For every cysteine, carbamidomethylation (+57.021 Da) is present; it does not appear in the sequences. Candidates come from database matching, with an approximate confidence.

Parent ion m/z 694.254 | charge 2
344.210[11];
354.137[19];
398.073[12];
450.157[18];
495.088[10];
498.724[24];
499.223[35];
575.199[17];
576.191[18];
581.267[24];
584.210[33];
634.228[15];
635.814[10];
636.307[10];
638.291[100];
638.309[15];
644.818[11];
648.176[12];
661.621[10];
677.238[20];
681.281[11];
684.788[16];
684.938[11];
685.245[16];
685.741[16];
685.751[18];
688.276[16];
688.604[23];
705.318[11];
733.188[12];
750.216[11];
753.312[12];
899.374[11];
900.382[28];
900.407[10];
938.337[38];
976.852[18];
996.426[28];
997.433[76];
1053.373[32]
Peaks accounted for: y5 at 581.267; y6 +G at 638.291; y8 +GY(+79.97) at 938.337; y9 +D at 1053.373; y10^2 +N at 584.210; b4 at 450.157; b6 +GY(+79.97) at 750.216; y10-H2O^2 at 575.199; b6-NH3 at 733.188; parent-H2O^2 at 685.245; parent-NH3^2 at 685.741; parent-H2O^2 13C at 685.751
Candidates, best first: {"GYNDGY(+79.97)GFGSDR": "80%", "another sequence or form": "20%"}
Observed mass: 1386.493 Da

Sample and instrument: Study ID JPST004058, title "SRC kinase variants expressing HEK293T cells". The sample was sourced from Homo sapiens. Experimental condition: strain: HEK293T; material: cell lysate; extract: TiO2 phosphopeptide enrichment. The proteins had been digested by trypsin.